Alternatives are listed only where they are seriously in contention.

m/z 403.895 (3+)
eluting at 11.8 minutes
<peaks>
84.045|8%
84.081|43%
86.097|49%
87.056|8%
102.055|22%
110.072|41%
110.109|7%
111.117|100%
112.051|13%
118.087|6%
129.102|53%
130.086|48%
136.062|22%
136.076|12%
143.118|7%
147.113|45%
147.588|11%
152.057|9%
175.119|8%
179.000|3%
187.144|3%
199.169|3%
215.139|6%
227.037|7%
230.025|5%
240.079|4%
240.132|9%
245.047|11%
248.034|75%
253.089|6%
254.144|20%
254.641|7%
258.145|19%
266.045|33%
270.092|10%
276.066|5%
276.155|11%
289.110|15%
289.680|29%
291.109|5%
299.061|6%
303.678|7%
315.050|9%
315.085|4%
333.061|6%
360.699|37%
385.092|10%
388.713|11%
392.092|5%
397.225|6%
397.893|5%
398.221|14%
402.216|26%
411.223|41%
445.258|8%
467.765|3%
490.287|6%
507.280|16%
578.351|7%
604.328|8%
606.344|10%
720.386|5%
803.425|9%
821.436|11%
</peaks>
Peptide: HRVNVNTLEK
ID confidence: confident
Modifications: none
Calculated monoisotopic mass: 1208.6626 Da
Intensity explained: 55%
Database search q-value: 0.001
Species: Caulobacter vibrioides
Residues whose order the peaks leave open: H1-R2, V3-N4
Fragment assignments: 84.045 is Imm-E-H2O | 84.081 is Imm-K-NH3 | 86.097 is Imm-L/I | 87.056 is Imm-N | 102.055 is Imm-E | 110.072 is Imm-H | 129.102 is y1-H2O+ | 130.086 is y1-NH3+ | 147.113 is y1+ | 147.588 is b2++ | 187.144 is internal TL-CO | 215.139 is internal TL | 254.144 is b4++ | 258.145 is y2-H2O+ | 276.155 is y2+ | 303.678 is b5++ | 360.699 is b6++ | 397.893 is p-H2O+++ | 398.221 is p-NH3+++ | 402.216 is b7-H2O++ | 411.223 is b7++ | 467.765 is b8++ | 490.287 is y4+ | 507.280 is b4+ | 578.351 is a5+ | 604.328 is y5+ | 606.344 is b5+ | 720.386 is b6+ | 803.425 is b7-H2O+ | 821.436 is b7+

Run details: Taxon: Caulobacter vibrioides NA1000. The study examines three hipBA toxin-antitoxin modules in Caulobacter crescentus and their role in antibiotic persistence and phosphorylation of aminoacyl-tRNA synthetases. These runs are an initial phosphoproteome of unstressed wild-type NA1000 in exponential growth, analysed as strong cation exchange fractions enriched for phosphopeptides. Sample conditions: strain: NA1000; material: cells; genotype: wild type; time: exponential phase; medium: PYE; extract: SCX fraction, IMAC phosphopeptide enrichment. Digestion protease: trypsin. Acquisition: HCD on Q Exactive.